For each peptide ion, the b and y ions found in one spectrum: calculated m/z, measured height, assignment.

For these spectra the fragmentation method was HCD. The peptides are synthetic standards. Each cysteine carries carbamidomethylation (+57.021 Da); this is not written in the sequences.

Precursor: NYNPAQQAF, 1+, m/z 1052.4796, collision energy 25
237.123 2 y_2+
278.114 18 b_2+
365.182 3 y_3+
392.156 8 b_3+
489.209 5 b_4+
493.241 9 y_4+
560.246 9 b_5+
661.330 100 y_6+
688.305 21 b_6+
775.373 18 y_7+
816.363 29 b_7+
887.401 35 b_8+
938.437 1 y_8+

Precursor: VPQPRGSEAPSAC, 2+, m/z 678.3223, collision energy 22
179.048 60 y_1+
197.128 8 b_2+
250.086 32 y_2+
325.187 16 b_3+
337.118 3 y_3+
434.170 100 y_4+
461.741 3 b_9++
505.208 15 y_5+
510.267 10 b_10++
516.232 1 y_10++
553.783 16 b_11++
578.341 2 b_5+
589.302 69 b_12++
628.788 90 y_12++
722.394 2 b_7+
851.437 9 b_8+
922.474 51 b_9+
1031.458 17 y_10+
1106.559 11 b_11+
1159.516 6 y_11+
1177.596 26 b_12+

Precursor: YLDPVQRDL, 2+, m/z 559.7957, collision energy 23
247.129 1 y_2+
277.155 46 b_2+
364.208 24 y_6++
392.182 54 b_3+
403.230 6 y_3+
421.722 31 y_7++
478.264 3 y_8++
494.248 4 b_8++
531.289 9 y_4+
588.303 2 b_5+
630.357 5 y_5+
716.361 2 b_6+
727.410 100 y_6+
842.437 93 y_7+
955.521 6 y_8+

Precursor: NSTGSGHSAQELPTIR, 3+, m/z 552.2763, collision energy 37
175.119 20 y_1+
202.082 16 b_2+
243.655 14 y_4++
288.203 4 y_2+
303.130 2 b_3+
389.251 9 y_3+
486.303 100 y_4+
576.312 10 y_10++
599.388 26 y_5+
604.823 3 y_11++
648.339 3 y_12++
676.849 10 y_13++
727.373 8 y_14++
728.430 19 y_6+
770.889 2 y_15++
856.489 16 y_7+
927.526 20 y_8+
1014.558 34 y_9+
1056.434 2 b_11+
1151.617 2 y_10+

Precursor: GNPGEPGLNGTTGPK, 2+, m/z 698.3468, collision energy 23
172.072 1 b_2+
326.146 2 b_4+
455.188 22 b_5+
471.256 4 y_10++
612.815 100 y_13++
674.347 1 y_7+
844.452 2 y_9+
941.505 54 y_10+
1070.548 2 y_11+
1127.569 2 y_12+
1224.622 2 y_13+

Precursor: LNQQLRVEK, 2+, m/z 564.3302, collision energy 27
147.113 45 y_1+
228.134 30 b_2+
276.155 21 y_2+
356.193 14 b_3+
375.224 11 y_3+
377.222 6 b_6++
426.756 5 b_7++
450.767 47 y_7++
484.251 10 b_4+
491.277 10 b_8++
507.788 100 y_8++
531.325 30 y_4+
597.336 5 b_5+
644.409 30 y_5+
753.437 16 b_6+
772.468 40 y_6+
852.505 22 b_7+
900.526 57 y_7+
981.548 54 b_8+
1014.569 12 y_8+

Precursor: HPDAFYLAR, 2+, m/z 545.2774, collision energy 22
175.119 4 y_1+
235.119 47 b_2+
350.146 2 b_3+
421.183 2 b_4+
476.748 100 y_8++
522.303 2 y_4+
669.372 2 y_5+
740.409 7 y_6+
855.436 28 y_7+
915.436 2 b_8+
952.489 35 y_8+

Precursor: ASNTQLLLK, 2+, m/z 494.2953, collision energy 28
147.113 40 y_1+
159.076 45 b_2+
260.197 35 y_2+
273.119 5 b_3+
358.239 2 y_6++
373.281 25 y_3+
374.167 7 b_4+
415.261 4 y_7++
458.777 4 y_8++
486.365 25 y_4+
502.226 2 b_5+
614.424 37 y_5+
615.310 4 b_6+
715.471 71 y_6+
728.394 5 b_7+
829.514 100 y_7+
841.478 2 b_8+
916.546 28 y_8+

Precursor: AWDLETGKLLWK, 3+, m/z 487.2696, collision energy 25
147.113 2 y_1+
258.124 16 b_2+
333.192 2 y_2+
373.151 2 b_3+
423.266 2 y_7++
487.787 9 y_8++
544.329 11 y_9++
559.360 1 y_4+
601.843 100 y_10++
694.882 19 y_11++
744.477 3 y_6+
845.524 5 y_7+
974.567 3 y_8+

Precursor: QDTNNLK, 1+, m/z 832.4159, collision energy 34
147.113 22 y_1+
244.093 35 b_2+
260.197 27 y_2+
345.140 19 b_3+
374.240 61 y_3+
459.183 19 b_4+
488.283 35 y_4+
573.226 40 b_5+
589.330 100 y_5+
686.310 22 b_6+
704.357 20 y_6+

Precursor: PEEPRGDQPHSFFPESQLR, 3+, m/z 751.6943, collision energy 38
175.119 29 y_1+
227.103 32 b_2+
288.203 4 y_2+
356.145 12 b_3+
365.198 5 y_6++
391.177 9 b_7++
416.262 1 y_3+
455.207 33 b_8++
503.294 30 y_4+
503.733 12 b_9++
572.263 22 b_10++
609.299 5 b_5+
615.779 23 b_11++
624.312 2 y_10++
632.336 9 y_5+
666.321 15 b_6+
689.313 6 b_12++
729.389 100 y_6+
762.847 5 b_13++
781.348 55 b_7+
876.457 38 y_7+
909.406 82 b_8+
919.411 2 b_16++
949.469 6 y_16++
1006.459 5 b_9+
1013.990 2 y_17++
1023.526 35 y_8+
1110.558 61 y_9+
1143.518 2 b_10+
1247.617 8 y_10+